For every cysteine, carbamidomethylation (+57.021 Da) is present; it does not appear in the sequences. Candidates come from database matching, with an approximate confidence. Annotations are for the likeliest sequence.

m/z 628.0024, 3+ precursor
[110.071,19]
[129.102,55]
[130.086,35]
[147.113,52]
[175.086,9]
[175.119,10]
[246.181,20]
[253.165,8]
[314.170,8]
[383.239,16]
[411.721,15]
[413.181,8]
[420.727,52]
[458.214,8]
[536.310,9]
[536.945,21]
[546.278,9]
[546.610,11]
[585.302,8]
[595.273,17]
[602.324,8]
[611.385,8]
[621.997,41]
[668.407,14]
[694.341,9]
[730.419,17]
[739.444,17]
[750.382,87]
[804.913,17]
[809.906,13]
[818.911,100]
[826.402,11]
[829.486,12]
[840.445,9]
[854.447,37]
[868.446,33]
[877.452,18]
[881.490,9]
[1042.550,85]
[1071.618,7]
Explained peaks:
- 147.113: y1 +K
- 246.181: y2 +V
- 383.239: y3 +H
- 840.445: y6 +WRD
- 420.727: y6 2+
- 611.385: b5
- 668.407: b6 +G
- 739.444: b7 +A
- 1042.550: b10 +STN[Deamidated]
- 750.382: b13 2+ +WRD
- 818.911: b14 2+ +H
- 868.446: b15 2+ +V
- 129.102: y1-H2O
- 130.086: y1-NH3
- 411.721: y6-H2O 2+
- 253.165: b2-NH3
- 809.906: b14-H2O 2+
- 621.997: prec-H2O 3+
- 458.214: int. N[Deamidated]WR
- 595.273: int. WRDH
- 110.071: imm H
Putative IDs: {"LREIVGASTN[Deamidated]WRDHVK": "strong"}
Calculated mass: 1880.9857 Da
Backbone bonds with an ion: 7 of 15
Taxon: Homo sapiens
Measured neutral mass: 1880.985 Da
Order not shown by the fragments: L1-V5, S8-N10, W11-D13

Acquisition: Organism of origin: Homo sapiens. Experimental condition: material: right atrium biopsy; clinical group: mitral valve regurgitation; fraction: 1. Proteins were digested with trypsin. Instrument: Q Exactive; fragmentation: HCD.